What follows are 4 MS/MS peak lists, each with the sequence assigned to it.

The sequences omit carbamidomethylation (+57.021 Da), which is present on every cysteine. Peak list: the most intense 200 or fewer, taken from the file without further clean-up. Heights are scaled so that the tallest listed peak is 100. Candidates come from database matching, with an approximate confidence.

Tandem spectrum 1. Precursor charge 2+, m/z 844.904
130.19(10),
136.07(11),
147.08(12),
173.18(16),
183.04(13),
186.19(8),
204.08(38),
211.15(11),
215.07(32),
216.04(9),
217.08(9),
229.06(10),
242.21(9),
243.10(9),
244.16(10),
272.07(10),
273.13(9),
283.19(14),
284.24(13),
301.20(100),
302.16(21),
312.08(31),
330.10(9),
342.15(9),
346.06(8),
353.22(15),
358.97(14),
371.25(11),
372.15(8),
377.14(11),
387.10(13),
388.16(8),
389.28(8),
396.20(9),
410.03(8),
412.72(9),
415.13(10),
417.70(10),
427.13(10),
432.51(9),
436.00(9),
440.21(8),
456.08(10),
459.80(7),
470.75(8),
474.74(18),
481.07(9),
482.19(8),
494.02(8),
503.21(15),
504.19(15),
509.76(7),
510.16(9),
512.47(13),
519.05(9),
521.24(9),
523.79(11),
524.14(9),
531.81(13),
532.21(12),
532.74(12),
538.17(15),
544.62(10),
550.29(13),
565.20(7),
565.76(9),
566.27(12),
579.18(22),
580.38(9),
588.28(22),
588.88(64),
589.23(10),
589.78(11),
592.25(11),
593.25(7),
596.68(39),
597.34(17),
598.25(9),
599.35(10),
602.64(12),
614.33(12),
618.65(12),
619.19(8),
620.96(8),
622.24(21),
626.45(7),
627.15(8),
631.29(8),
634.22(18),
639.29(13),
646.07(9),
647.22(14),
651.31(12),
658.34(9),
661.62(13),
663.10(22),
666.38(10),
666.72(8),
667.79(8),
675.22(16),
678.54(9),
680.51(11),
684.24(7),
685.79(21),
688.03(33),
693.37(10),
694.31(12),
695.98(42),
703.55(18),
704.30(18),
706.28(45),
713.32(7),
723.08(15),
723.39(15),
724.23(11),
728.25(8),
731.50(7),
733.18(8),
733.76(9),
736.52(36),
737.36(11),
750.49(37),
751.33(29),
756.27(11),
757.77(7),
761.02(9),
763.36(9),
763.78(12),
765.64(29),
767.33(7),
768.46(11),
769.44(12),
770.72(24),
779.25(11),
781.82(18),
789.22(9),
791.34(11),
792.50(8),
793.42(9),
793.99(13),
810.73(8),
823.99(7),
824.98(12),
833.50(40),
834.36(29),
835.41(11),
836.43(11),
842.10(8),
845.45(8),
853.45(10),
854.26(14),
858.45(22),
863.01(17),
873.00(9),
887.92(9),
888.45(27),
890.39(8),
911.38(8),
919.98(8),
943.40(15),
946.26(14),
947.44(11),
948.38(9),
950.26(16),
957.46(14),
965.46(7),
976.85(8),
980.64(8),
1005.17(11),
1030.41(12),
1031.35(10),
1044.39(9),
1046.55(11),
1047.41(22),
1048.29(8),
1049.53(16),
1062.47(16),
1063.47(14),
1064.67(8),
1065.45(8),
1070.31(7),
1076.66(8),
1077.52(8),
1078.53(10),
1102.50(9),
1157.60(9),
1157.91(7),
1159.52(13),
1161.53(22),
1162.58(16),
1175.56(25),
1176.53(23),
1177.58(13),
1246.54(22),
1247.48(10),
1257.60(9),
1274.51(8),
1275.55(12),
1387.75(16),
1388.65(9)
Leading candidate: LESLDTSGYGYNELK [good, 90%]
Peak identities:
136.07 → imm Y
147.08 → y1
215.07 → a2
242.21 → y2-H2O
243.10 → b2
312.08 → b3-H2O
330.10 → b3
389.28 → y3
503.21 → y4
631.29 → a6
666.38 → y5
723.39 → y6
943.40 → y8
1030.41 → y9
1031.35 → y9 M+1
1246.54 → y11
1247.48 → y11 M+1

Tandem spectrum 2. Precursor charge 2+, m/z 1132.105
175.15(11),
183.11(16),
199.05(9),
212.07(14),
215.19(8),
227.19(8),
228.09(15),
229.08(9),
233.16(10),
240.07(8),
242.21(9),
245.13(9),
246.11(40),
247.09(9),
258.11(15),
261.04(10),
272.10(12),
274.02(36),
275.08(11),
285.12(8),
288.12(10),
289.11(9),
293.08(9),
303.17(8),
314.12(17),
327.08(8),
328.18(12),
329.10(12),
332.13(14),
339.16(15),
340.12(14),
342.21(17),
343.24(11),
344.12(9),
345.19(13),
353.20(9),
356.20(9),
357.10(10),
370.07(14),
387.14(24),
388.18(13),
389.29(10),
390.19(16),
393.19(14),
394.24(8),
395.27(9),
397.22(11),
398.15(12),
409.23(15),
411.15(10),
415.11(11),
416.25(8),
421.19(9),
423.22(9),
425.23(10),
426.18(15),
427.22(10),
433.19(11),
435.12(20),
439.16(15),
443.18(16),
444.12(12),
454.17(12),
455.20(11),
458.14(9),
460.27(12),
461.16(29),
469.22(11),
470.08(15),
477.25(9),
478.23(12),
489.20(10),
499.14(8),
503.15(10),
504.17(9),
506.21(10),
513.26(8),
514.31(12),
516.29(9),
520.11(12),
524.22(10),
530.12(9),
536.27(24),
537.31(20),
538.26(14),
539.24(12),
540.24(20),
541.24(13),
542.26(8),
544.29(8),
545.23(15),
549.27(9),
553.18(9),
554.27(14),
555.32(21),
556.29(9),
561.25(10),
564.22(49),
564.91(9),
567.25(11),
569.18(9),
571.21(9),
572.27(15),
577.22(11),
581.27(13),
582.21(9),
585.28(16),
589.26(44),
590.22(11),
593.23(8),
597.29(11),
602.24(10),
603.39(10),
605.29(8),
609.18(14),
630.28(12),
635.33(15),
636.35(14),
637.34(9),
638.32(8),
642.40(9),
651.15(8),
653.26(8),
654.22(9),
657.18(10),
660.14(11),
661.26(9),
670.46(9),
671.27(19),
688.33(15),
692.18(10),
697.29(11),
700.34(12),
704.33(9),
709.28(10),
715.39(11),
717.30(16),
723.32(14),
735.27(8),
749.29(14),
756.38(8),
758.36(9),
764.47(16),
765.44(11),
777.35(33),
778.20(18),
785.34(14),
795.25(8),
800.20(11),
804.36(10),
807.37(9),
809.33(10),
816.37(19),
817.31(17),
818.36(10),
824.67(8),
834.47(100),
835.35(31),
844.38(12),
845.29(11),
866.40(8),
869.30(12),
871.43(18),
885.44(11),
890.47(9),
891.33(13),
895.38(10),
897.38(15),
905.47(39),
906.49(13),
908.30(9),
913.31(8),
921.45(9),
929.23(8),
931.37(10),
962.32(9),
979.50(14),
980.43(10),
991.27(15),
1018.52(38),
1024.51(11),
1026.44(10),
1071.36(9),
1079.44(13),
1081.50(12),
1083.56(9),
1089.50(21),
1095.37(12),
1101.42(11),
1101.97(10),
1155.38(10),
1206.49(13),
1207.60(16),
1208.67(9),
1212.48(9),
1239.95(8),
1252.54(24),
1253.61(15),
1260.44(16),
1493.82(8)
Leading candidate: CLLTNIQTIINSQEVFIEK [good, 90%]
Peak identities:
246.11 → a2
274.02 → b2
387.14 → b3
536.27 → y4
585.28 → b5-NH3
602.24 → b5
635.33 → y5
697.29 → b6-H2O
715.39 → b6
764.47 → y6
979.50 → y8
980.43 → y8 M+1
1206.49 → y10

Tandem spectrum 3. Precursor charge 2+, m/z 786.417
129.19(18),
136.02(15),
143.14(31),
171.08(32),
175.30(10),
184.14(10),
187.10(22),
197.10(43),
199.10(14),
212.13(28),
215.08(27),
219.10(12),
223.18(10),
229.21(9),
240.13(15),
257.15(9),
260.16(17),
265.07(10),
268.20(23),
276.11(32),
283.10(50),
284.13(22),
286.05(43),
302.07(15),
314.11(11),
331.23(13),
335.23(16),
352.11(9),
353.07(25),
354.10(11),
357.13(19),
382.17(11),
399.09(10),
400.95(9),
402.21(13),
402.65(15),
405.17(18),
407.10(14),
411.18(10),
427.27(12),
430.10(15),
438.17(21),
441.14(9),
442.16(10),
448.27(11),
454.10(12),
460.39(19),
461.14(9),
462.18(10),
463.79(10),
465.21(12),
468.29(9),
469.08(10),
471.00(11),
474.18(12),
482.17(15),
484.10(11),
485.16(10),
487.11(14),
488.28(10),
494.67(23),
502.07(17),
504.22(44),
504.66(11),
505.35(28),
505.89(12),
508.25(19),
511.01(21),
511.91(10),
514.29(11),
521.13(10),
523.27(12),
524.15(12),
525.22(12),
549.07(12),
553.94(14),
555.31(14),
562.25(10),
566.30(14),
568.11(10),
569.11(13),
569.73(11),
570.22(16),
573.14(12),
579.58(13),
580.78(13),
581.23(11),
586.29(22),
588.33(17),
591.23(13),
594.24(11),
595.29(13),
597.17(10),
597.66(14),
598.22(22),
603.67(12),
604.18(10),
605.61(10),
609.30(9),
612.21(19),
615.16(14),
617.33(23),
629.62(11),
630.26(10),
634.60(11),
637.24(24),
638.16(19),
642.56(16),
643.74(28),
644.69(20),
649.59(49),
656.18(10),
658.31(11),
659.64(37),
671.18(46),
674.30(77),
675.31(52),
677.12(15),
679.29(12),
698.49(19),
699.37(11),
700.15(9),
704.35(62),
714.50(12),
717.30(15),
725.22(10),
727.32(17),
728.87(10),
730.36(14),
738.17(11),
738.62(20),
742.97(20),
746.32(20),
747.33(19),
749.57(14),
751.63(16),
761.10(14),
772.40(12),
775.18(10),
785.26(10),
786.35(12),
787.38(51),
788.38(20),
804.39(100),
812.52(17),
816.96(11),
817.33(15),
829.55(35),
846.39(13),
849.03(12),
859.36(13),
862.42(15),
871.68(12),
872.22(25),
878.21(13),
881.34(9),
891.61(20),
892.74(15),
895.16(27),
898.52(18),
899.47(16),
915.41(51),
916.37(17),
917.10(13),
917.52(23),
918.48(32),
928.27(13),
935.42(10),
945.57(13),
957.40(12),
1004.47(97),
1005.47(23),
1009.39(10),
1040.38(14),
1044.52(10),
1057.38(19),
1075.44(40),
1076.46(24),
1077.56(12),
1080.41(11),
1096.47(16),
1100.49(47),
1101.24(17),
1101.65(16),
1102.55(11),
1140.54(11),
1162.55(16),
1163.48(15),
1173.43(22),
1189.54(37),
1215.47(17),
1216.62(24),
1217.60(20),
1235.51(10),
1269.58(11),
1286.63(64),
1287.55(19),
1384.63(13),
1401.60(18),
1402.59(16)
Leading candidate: LTAPNASLSEQEALK [firm, 99%]
Peak identities:
187.10 → a2
197.10 → b2-H2O
215.08 → b2
260.16 → y2
286.05 → b3
314.11 → y3-NH3
331.23 → y3
588.33 → y5
637.24 → b7-H2O
717.30 → y6
804.39 → y7
917.52 → y8
1004.47 → y9
1005.47 → y9 M+1
1075.44 → y10
1076.46 → y10 M+1
1189.54 → y11
1286.63 → y12
1287.55 → y12 M+1

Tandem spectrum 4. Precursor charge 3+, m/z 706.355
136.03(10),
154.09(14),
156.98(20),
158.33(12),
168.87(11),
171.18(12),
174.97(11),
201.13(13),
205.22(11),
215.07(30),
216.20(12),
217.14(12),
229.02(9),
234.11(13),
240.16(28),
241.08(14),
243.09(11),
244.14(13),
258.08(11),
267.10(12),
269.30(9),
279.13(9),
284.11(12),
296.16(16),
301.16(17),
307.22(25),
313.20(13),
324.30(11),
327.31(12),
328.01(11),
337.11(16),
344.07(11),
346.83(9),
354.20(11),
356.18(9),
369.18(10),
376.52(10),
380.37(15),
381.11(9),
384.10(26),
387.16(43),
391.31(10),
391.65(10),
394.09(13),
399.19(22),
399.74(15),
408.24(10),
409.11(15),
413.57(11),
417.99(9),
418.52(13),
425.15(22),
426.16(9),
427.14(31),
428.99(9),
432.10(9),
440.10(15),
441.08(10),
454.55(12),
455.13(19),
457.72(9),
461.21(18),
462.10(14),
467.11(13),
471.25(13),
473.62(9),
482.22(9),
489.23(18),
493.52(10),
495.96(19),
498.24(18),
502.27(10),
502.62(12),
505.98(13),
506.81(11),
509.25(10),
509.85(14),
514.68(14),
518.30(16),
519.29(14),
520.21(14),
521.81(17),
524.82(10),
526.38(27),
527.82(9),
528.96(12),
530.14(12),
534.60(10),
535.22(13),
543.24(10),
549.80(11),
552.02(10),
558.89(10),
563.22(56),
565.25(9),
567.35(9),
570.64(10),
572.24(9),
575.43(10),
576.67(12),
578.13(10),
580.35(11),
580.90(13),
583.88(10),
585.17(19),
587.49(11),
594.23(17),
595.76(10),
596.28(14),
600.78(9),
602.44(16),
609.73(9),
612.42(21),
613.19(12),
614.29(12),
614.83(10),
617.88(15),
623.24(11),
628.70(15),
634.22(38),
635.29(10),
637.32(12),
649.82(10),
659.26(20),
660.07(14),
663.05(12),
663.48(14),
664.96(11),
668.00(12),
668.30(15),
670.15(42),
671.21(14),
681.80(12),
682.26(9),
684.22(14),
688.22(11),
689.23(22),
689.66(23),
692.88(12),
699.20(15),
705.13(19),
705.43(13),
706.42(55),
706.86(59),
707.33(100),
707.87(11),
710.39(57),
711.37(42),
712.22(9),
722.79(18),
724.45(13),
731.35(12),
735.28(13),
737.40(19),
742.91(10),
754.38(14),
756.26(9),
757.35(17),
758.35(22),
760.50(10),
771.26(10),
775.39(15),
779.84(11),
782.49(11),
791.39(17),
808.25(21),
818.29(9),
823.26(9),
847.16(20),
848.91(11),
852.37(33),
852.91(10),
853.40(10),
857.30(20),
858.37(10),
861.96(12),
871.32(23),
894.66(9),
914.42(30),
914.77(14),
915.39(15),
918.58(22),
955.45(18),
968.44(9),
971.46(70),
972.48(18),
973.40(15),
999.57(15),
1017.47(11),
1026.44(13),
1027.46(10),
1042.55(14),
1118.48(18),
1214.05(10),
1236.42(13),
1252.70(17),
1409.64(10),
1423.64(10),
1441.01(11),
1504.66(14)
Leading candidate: ELIEQPAAFFGGFFSGMLR [good, 90%]
Peak identities:
215.07 → a2
243.09 → b2
356.18 → b3
563.22 → y5
596.28 → b5-NH3
602.44 → b11++
710.39 → b6 or y6
852.37 → b8
914.42 → y8
971.46 → y9
972.48 → y9 M+1
999.57 → b9
1118.48 → y10
1504.66 → y14

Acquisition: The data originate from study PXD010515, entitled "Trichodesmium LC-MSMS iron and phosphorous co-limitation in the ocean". The biological material was derived from Trichodesmium erythraeum IMS101. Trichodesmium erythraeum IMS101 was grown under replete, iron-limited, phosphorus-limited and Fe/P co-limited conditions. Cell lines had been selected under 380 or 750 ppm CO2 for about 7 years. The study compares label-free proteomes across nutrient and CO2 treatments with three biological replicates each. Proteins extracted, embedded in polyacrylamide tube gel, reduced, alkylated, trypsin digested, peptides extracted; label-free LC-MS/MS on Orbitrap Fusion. The sample: strain: IMS101. Digestion protease: trypsin. MS used: Orbitrap Fusion. Fragment masses are of low resolution, good to about 0.5 m/z.